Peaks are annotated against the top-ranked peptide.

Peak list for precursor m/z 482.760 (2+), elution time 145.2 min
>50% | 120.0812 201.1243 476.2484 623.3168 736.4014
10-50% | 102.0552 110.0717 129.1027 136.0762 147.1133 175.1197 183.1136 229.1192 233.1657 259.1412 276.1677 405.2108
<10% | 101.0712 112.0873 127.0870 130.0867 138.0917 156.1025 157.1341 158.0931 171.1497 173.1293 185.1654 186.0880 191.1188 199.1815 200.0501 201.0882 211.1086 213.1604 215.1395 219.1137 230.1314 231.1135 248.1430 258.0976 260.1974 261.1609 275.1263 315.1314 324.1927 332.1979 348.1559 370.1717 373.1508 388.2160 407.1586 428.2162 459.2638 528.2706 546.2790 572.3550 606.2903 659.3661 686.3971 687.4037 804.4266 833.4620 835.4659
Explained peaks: {"y1": 175.1197, "y2": 276.1677, "y3": 405.2108, "y4": 476.2484, "y5": 623.3168, "y6": 736.4014, "y7": 835.4659, "b2": 229.1192, "y1-17": 158.0931, "y2-17": 259.1412, "y5-17": 606.2903, "b2-18": 211.1086, "b3-18": 324.1927, "a1": 102.0552, "a2": 201.1243, "int(VI-28)": 185.1654, "int(FA-28)": 191.1188, "int(AE)": 201.0882, "int(VI)": 213.1604, "int(FA)": 219.1137, "int(IF-28)": 233.1657, "int(IF)": 261.1609, "int(IFA)": 332.1979, "int(FAE)": 348.1559, "imm R-17": 112.0873, "imm F": 120.0812}
Proposed sequence: EVIFAETR, probability 99%
Calculated monoisotopic mass: 963.5025 Da
Matched intensity: 72%
Order not shown by the fragments: none

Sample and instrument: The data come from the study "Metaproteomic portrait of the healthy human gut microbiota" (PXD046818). Experimental condition: organism: human gut metagenome; material: feces; clinical group: healthy. Protease for the digest: trypsin. Spectra were recorded on orbitrap using HCD fragmentation.